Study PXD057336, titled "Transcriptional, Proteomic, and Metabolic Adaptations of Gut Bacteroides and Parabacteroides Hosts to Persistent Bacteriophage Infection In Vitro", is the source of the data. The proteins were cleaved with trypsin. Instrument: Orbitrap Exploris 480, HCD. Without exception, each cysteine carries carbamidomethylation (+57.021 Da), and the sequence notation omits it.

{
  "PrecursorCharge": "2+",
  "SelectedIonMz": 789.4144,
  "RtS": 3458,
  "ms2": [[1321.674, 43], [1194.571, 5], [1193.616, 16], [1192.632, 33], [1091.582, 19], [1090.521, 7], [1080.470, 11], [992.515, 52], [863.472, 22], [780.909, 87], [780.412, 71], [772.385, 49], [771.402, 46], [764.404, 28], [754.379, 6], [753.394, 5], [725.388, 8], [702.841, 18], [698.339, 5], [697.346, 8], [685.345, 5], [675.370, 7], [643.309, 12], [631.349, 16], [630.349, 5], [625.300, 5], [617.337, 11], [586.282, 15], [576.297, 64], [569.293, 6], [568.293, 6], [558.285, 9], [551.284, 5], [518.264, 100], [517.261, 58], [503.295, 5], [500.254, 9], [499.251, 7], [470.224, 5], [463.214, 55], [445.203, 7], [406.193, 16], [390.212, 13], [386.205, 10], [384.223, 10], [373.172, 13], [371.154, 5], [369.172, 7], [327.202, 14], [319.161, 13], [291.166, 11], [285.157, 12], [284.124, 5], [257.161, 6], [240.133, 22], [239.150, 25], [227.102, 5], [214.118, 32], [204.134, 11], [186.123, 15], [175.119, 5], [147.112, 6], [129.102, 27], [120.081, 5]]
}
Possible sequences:
1) QKETVEVFNIGTGR (confidence 0.99)
Bonds covered: 11 of 13
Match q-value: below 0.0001
Stretches of unproven order: G11-G13
Interpreted peaks: Imm-F (120.081) | y1 (175.119) | b2-H2O (239.150) | b2-NH3 (240.133) | b2 (257.161) | int(NIG) (285.157) | b3-NH3 (369.172) | b3 (386.205) | y4 (390.212) | b4-NH3 (470.224) | y5 (503.295) | b5-NH3 (569.293) | y6 (617.337) | b6-H2O (697.346) | b6-NH3 (698.339) | y13 2+ (725.388) | y7 (764.404) | prec-H2O 2+ (780.412) | prec-NH3 2+ (780.909) | y8 (863.472) | y9 (992.515) | y10 (1091.582) | y11 (1192.632) | y12 (1321.674)